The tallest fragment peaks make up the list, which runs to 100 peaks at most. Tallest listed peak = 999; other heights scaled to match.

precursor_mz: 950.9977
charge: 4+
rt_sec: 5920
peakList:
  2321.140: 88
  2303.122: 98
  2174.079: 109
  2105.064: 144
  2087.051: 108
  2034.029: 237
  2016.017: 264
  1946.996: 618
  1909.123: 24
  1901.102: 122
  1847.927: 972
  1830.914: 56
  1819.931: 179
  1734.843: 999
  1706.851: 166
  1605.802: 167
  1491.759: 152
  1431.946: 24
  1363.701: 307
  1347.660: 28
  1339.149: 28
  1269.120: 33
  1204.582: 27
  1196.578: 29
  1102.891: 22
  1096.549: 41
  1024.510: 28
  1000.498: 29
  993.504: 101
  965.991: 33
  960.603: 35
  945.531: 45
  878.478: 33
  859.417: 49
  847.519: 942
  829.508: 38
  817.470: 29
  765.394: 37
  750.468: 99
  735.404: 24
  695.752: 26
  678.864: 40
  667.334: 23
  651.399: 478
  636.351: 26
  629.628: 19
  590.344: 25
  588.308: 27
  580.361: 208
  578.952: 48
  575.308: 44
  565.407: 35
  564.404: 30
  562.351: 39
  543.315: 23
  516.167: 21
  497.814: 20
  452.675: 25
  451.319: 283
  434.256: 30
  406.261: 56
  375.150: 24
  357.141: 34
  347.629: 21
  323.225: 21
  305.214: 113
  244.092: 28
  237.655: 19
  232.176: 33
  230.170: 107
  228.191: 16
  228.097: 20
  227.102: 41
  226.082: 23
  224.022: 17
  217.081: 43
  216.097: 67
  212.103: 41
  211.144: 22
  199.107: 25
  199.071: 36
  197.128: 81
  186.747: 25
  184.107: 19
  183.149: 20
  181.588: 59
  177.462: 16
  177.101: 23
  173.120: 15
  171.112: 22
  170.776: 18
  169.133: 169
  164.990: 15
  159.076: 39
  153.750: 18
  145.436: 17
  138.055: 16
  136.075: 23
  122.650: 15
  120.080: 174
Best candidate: [TMTpro]-TTEELDRVDQNELVSASESQTGFLPVAEK[TMTpro] 0.99
Monoisotopic mass: 3799.9613 Da
Error: +0.1 ppm
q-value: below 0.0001
Observed mass: 3799.962 Da
What each peak is: b12 1734.843; b13 1847.927; y5 847.519; b14 1946.996; y3 651.399; b9 1363.701; y1 451.319; b15-18 2016.017; b15 2034.029; y2 580.361; a13 1819.931; immonium F 120.080; int. PV-28 169.133; b11 1605.802; a12 1706.851; b10 1491.759; b16 2105.064; tag ion 305.214; b17-18 2174.079; b16-18 2087.051; b6 993.504; y4 750.468; b18-18 2303.122; b18 2321.140; int. PV 197.128; int. SQ 216.097; b13-17 1830.914; b1 406.261; b12-17(2+) 859.417; b7(2+) 575.308; int. SE 217.081; b17(2+) 1096.549; y2-18 562.351; int. SA 159.076; y5-18 829.508; b4 765.394; int. SE-18 199.071; y6 960.603; b5 878.478; b22-17(2+) 1339.149; int. DQ 244.092; b22(2+) 1347.660; b19(2+) 1204.582; b3 636.351; int. SASE 375.150; int. VA 171.112; int. LP 211.144; int. LP-28 183.149

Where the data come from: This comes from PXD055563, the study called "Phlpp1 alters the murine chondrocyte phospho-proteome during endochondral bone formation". The sample was sourced from Mus musculus. Sample conditions: material: chondrocytes; extract: total protein (unenriched); fraction: 05. Digestion protease: trypsin. Spectrometer: Orbitrap Fusion Lumos.